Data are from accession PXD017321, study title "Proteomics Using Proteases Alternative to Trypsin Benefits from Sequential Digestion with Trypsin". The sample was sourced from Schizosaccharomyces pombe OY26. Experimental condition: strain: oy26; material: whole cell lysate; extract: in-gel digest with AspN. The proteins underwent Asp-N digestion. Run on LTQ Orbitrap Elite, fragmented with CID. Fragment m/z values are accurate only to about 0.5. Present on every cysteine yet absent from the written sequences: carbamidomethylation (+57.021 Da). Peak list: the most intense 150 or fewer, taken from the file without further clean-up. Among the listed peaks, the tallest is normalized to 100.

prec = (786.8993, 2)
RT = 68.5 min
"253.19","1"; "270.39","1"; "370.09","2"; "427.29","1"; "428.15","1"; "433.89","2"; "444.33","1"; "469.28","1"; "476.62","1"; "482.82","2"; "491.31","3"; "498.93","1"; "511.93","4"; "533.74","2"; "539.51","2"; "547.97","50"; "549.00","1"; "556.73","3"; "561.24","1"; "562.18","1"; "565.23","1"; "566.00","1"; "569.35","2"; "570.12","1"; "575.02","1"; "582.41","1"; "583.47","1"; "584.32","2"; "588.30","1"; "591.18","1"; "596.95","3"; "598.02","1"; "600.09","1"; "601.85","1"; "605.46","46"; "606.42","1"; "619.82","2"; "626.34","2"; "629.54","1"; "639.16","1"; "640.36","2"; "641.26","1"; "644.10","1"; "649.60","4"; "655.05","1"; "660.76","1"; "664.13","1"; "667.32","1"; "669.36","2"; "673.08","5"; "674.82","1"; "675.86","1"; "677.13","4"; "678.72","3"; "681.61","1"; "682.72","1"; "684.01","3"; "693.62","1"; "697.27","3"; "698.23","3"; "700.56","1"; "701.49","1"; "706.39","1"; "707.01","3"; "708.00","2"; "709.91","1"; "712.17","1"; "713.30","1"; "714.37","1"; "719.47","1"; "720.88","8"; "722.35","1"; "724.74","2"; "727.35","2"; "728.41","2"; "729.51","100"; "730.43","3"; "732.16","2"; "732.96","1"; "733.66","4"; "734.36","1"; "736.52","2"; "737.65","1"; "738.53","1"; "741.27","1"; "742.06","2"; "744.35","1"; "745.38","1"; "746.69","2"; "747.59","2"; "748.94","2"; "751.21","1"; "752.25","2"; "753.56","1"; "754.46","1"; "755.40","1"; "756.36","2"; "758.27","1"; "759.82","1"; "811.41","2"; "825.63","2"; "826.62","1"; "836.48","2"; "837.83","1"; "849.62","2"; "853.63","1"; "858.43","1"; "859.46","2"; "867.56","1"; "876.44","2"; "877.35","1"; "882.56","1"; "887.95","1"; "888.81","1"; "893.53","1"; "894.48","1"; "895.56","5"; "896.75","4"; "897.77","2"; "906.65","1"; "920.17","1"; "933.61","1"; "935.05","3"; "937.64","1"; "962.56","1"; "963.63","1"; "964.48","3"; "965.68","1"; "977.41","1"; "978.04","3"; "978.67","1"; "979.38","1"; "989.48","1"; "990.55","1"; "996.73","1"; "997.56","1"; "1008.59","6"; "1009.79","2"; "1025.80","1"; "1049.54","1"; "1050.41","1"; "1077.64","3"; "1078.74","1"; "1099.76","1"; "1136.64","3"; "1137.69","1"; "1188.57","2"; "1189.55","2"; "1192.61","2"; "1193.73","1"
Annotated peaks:
* 1188.57 = y10
* 673.08 = y11++ +R
* 729.51 = y12++ +I
* 697.27 = b6
* 547.97 = b9++ +RQI
* 605.46 = b10++ +D
* 859.46 = y7-NH3
* 836.48 = b7-NH3
* 964.48 = b8-NH3
* 1077.64 = b9-NH3
* 1192.61 = b10-NH3
* 965.68 = b8-NH3 iso1
* 1078.74 = b9-NH3 iso1
* 1189.55 = y10 iso1
* 1193.73 = b10-NH3 iso1
Candidate: DIRAQIRQIDQGC [confident, 99%]
PTMs: only the fixed ones; Theoretical neutral mass: 1571.7838 Da; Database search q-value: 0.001; Protein: ATP-dependent RNA helicase ded1 (ded1, O13370); Position in protein: 294-306; Organism: Schizosaccharomyces pombe; Precursor neutral mass: 1571.784 Da